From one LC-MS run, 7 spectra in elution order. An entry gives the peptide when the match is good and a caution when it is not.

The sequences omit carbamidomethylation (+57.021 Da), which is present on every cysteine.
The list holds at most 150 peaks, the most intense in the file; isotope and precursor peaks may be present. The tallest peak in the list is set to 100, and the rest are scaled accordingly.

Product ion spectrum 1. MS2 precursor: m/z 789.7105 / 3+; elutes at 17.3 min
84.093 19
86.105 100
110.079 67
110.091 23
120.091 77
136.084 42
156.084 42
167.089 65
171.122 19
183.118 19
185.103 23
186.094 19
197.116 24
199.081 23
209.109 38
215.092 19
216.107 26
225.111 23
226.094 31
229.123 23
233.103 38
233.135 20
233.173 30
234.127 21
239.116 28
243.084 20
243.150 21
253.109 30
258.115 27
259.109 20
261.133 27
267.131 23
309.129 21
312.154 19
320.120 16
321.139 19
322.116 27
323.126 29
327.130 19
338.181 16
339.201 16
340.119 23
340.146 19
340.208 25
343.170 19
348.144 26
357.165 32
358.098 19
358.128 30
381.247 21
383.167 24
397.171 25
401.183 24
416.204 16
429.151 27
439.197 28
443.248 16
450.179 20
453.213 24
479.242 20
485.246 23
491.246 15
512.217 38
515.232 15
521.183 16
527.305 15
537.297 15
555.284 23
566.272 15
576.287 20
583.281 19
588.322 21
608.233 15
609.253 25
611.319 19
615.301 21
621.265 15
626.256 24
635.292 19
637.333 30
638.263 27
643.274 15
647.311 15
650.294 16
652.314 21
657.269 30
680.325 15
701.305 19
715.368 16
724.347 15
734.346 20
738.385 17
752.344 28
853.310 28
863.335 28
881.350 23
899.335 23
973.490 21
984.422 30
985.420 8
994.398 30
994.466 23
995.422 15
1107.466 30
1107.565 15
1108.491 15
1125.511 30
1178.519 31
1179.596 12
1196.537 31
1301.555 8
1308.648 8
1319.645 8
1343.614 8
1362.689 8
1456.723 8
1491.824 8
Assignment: EMDALDSHLLAFLNQNTNAIH [90%]
Annotated peaks:
- 233.10: a2+
- 243.08: b2-H2O+
- 340.21: y3+
- 358.10: b3-H2O+
- 429.15: b4-H2O+
- 450.18: b8++
- 537.30: y5-H2O+
- 555.28: y5+
- 652.31: y6-NH3+
- 657.27: b6-H2O+
- 881.35: b8-H2O+
- 899.34: b8+
- 994.40: b9-H2O+
- 1107.47: b10-H2O+
- 1125.51: b10+
- 1178.52: b11-H2O+
- 1196.54: b11+
- 1343.61: b12+
- 1456.72: b13+

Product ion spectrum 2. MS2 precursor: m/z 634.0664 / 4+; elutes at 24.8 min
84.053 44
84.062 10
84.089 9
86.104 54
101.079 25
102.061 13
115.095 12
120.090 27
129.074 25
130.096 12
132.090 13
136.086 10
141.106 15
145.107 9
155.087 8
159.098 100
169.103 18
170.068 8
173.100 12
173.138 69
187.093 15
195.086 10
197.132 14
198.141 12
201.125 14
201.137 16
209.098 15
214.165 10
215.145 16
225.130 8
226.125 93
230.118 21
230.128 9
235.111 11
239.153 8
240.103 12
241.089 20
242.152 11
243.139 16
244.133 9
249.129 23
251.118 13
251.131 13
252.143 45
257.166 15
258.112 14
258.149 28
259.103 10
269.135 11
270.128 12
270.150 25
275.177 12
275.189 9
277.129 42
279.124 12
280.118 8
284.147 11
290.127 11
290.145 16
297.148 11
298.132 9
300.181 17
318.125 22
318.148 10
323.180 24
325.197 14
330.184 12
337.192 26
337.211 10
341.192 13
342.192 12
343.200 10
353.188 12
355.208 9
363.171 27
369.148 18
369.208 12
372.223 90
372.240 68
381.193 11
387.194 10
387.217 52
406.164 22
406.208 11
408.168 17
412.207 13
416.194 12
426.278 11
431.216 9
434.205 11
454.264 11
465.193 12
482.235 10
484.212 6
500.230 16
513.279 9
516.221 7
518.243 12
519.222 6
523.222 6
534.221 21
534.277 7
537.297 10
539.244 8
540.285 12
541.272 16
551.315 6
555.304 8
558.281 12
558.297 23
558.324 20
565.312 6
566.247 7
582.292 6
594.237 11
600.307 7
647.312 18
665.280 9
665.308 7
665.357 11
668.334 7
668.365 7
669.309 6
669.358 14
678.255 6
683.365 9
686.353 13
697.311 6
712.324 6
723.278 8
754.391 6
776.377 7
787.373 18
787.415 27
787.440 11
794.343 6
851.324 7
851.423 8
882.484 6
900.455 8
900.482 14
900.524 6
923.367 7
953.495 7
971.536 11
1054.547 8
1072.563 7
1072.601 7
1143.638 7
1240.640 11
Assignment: SLWMFEEQIEPATALTQWPQK [99%]
Annotated peaks:
- 201.13: b2+
- 258.15: y2-NH3+
- 275.18: y2+
- 355.21: y3-NH3+
- 372.22: y3+
- 387.19: b3+
- 500.23: b4-H2O+
- 518.24: b4+
- 540.29: y4-H2O+
- 541.27: y4-NH3+
- 558.30: y4+
- 647.31: b5-H2O+
- 665.31: b5+
- 669.36: y5-NH3+
- 686.35: y5+
- 787.42: y6+
- 794.34: b6+
- 882.48: y7-H2O+
- 900.48: y7+
- 923.37: b7+
- 953.50: y8-H2O+
- 971.54: y8+
- 1054.55: y9-H2O+
- 1072.56: y9+
- 1143.64: y10+
- 1240.64: y11+

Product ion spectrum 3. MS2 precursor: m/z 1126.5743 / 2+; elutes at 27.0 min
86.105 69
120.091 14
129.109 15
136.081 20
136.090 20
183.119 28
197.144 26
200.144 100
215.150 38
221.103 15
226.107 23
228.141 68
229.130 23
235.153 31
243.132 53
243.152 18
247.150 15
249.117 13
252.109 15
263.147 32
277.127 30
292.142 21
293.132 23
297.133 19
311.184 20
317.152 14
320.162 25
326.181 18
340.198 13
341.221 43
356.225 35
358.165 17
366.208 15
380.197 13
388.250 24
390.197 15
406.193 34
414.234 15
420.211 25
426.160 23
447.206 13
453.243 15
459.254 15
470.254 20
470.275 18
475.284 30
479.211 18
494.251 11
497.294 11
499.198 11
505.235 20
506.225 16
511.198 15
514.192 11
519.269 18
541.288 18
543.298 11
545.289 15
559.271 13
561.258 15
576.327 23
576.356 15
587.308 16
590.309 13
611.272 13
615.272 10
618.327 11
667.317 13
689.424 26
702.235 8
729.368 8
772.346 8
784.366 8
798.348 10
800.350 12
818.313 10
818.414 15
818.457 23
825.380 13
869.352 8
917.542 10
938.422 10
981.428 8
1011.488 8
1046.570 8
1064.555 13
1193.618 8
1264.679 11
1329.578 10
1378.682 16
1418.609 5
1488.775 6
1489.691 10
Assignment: NILELYQNAEFVEITSAGLK [99%]
Annotated peaks:
- 200.14: a2+
- 228.14: b2+
- 341.22: b3+
- 388.25: y4+
- 406.19: internal ELY
- 453.24: b4-NH3+
- 470.25: b4+
- 475.28: y5+
- 576.33: y6+
- 689.42: y7+
- 729.37: b6-NH3+
- 818.46: y8+
- 917.54: y9+
- 1046.57: y10-H2O+
- 1064.56: y10+
- 1193.62: y11+
- 1264.68: y12+
- 1378.68: y13+
- 1488.78: y14-H2O+
- 1489.69: y14-NH3+

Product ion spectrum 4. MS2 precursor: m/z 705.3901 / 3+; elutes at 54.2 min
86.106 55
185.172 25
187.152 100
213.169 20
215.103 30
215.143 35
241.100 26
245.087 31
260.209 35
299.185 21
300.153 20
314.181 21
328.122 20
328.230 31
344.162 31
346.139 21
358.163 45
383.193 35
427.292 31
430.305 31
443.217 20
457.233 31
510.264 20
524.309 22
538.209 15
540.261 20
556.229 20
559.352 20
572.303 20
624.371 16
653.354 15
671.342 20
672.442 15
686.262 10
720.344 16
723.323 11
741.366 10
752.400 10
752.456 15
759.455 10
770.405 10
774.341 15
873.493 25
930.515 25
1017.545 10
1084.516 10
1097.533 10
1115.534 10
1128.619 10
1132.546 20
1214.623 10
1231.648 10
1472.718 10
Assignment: TILVVDEIVDSGNSLEAVLK [99%]
Annotated peaks:
- 215.14: b2+
- 300.15: internal EAV
- 328.23: b3+
- 346.14: internal SGNS
- 358.16: internal DEI
- 427.29: b4+
- 430.31: y4+
- 443.22: internal VVDE
- 457.23: y9-NH3++
- 559.35: y5+
- 672.44: y6+
- 752.40: b7-H2O+
- 759.46: y7+
- 770.41: b7+
- 873.49: y8+
- 930.52: y9+
- 1017.55: y10+
- 1115.53: y11-NH3+
- 1132.55: y11+
- 1214.62: y12-NH3+
- 1231.65: y12+

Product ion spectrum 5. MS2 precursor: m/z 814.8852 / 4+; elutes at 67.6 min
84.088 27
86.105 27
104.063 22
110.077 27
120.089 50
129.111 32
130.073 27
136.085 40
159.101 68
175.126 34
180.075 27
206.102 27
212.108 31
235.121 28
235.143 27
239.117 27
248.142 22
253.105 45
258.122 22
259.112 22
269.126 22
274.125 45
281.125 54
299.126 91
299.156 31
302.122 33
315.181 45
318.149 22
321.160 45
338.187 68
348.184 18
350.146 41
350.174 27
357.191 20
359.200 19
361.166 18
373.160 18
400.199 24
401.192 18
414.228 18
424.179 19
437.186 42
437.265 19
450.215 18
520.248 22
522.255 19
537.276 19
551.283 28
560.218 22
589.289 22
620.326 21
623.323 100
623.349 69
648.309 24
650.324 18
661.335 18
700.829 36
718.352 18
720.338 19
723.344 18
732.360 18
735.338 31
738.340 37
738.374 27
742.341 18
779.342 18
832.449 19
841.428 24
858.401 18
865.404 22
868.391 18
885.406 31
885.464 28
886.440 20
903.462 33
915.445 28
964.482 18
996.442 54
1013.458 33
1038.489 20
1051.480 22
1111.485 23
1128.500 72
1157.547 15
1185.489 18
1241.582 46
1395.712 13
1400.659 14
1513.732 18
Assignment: KSPNSFGFVSPHDIGQMWIDQFDWVYR [99%]
Annotated peaks:
- 129.11: imm(R)
- 321.16: y2-NH3+
- 338.19: y2+
- 350.15: internal PHD
- 361.17: y5-NH3++
- 437.27: y3+
- 520.25: internal PHDIG
- 623.32: y4+
- 648.31: internal PHDIGQ
- 661.34: b6+
- 700.83: b13++
- 718.35: b7+
- 720.34: y5-H2O+
- 738.34: y5+
- 841.43: b16-NH3++
- 865.40: b8+
- 868.39: y6-NH3+
- 885.41: y6+
- 915.45: b17++
- 964.48: b9+
- 996.44: y7-NH3+
- 1013.46: y7+
- 1051.48: b10+
- 1111.49: y8-NH3+
- 1128.50: y8+
- 1241.58: y9+
- 1400.66: b13+
- 1513.73: b14+

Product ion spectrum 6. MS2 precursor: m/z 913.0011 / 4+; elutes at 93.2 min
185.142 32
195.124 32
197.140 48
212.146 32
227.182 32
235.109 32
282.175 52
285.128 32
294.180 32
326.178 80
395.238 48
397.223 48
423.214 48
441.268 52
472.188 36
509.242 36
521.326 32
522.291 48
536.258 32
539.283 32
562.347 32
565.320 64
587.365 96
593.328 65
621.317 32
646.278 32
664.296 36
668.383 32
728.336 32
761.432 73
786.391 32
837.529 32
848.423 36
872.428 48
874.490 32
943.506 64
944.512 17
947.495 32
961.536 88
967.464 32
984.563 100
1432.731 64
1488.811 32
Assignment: LLTYNGDLALVGLPPVEVAPALSVFDFIHLGNRK [60%]
Annotated peaks:
- 227.18: b2+
- 294.18: y5++
- 326.18: internal PVE
- 509.24: internal VFDF
- 522.29: internal PPVEV
- 587.37: y5+
- 593.33: internal PPVEVA
- 837.53: y7+
- 872.43: b8-H2O+
- 943.51: b9-H2O+
- 944.51: b9-H2O+ isotope
- 961.54: b9+
- 984.56: y8+
- 1432.73: y12+

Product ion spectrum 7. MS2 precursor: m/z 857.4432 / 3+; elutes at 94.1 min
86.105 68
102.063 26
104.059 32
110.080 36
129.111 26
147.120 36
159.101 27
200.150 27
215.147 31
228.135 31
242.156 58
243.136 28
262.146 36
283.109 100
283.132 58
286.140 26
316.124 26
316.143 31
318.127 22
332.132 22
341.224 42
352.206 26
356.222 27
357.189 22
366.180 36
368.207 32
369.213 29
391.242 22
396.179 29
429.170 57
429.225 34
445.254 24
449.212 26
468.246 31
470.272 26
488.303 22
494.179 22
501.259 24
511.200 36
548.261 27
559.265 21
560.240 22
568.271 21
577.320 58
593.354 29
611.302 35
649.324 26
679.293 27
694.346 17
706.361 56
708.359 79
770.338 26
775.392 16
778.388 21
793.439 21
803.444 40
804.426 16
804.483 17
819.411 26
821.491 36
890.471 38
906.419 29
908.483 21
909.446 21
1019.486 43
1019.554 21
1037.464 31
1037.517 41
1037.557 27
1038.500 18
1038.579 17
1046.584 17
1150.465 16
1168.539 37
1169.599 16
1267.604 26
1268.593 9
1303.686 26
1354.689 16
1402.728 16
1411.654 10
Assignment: LQVEHTISEMVSGLNLIEWMIK [99%]
Annotated peaks:
- 242.16: b2+
- 341.22: b3+
- 356.22: internal LIE
- 366.18: internal VEH
- 391.24: y3+
- 470.27: b4+
- 577.32: y4+
- 706.36: y5+
- 708.36: b6+
- 803.44: b7-H2O+
- 804.43: b7-NH3+
- 819.41: y6+
- 890.47: b8-H2O+
- 908.48: b8+
- 1019.49: b9-H2O+
- 1037.52: b9+
- 1046.58: y8+
- 1168.54: b10+
- 1267.60: b11+
- 1268.59: b11+ isotope
- 1303.69: y11+
- 1354.69: b12+
- 1402.73: y12+
- 1411.65: b13+

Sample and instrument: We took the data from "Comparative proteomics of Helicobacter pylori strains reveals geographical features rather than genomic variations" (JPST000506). Recorded for this sample: organism: Helicobacter pylori. Digestion protease: trypsin.